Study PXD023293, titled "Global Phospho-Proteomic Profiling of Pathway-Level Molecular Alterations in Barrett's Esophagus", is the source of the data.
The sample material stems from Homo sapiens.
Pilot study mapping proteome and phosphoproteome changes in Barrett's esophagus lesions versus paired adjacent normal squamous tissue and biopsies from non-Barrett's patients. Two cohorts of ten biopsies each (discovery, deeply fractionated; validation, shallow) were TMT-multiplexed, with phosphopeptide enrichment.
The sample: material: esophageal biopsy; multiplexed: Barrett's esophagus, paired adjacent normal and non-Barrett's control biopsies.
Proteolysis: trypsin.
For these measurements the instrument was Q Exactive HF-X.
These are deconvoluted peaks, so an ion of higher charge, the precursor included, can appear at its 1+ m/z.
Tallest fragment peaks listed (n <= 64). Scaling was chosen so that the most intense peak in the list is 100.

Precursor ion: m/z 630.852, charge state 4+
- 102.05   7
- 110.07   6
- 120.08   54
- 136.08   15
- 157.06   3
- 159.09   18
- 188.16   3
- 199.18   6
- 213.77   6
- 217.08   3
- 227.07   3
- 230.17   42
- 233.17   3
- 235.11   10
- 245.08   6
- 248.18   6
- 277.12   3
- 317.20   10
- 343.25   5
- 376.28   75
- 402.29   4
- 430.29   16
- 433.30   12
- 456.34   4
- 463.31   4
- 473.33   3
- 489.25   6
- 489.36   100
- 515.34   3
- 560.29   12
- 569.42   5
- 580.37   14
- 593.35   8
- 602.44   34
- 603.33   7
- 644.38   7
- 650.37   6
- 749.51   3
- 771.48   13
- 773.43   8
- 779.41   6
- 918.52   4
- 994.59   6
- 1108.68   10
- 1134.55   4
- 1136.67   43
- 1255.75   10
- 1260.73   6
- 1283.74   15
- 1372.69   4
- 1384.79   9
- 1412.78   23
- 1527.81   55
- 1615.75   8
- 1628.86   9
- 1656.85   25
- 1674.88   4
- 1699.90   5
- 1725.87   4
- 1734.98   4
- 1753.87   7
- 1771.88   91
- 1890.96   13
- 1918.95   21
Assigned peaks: 376.28 (y(1)), 489.36 (y(2)), 602.44 (y(3)), 749.51 (y(4)), 317.20 (b(1)), 430.29 (b(2)), 593.35 (b(3)), 650.37 (b(4)), 779.41 (b(5)), 1136.67 (b(6)), 1283.74 (b(7)), 1412.78 (b(8)), 1527.81 (b(9)), 1656.85 (b(10)), 1771.88 (b(11)), 1918.95 (b(12)), 1753.87 (b(11)-H2O), 402.29 (a(2)), 1108.68 (a(6)), 1255.75 (a(7)), 1384.79 (a(8)), 1628.86 (a(10)), 1890.96 (a(12)), 217.08 (int ED-CO), 227.07 (int ED-H2O), 245.08 (int ED), 277.12 (int FE), 102.05 (immonium E), 120.08 (immonium F), 136.08 (immonium Y), 230.17 (cleaved tag)
Best match: (tmt)-SIYGEK(tmt)FEDEN(deam)FILK(tmt), probability 98%
Theoretical neutral mass: 2519.3768 Da
Intensity explained: 77%
Backbone bonds with an ion: 14 of 14
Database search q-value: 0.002
From protein: Peptidyl-prolyl cis-trans isomerase A (PPIA, P62937)
Location: 77-91
Species: Homo sapiens
Neutral mass: 2519.379 Da